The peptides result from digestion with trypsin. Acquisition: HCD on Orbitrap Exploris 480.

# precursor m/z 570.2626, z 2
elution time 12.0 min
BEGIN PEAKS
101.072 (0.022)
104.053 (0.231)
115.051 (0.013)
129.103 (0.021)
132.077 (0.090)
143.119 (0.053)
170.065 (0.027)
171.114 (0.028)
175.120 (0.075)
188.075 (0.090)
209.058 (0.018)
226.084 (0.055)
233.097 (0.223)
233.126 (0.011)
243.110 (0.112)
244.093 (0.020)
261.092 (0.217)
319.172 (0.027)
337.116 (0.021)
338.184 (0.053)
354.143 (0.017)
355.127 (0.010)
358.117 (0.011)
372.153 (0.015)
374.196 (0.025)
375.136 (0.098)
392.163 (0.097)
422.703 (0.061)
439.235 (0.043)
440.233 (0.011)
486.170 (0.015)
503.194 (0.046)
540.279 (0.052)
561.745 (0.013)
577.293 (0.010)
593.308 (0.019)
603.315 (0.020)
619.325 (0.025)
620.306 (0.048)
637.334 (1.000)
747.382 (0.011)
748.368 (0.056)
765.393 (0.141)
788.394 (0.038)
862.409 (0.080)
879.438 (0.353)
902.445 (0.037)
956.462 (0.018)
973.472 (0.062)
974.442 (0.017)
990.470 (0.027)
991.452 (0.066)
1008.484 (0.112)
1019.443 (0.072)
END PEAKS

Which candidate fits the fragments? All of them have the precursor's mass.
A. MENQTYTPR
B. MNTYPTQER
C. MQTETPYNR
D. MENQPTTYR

MENQPTTYR (D).

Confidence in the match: 0.99
Ion assignments:
y1: 175.120
y2: 338.184
y3: 439.235
y4: 540.279
y5: 637.334
y5++: 319.172
y6: 765.393
y7: 879.438
y8: 1008.484
b2: 261.092
b3: 375.136
b4: 503.194
y5-H2O: 619.325
y5-NH3: 620.306
y6-H2O: 747.382
y6-NH3: 748.368
y6-H2O++: 374.196
y7-NH3: 862.409
y8-H2O: 990.470
y8-NH3: 991.452
b4-NH3: 486.170
a2: 233.097
parent-NH3++: 561.745
int EN-H2O: 226.084
int NQ: 243.110
int EN: 244.093
int ENQ-H2O: 354.143
int ENQ: 372.153
Imm-Q: 101.072
Imm-M: 104.053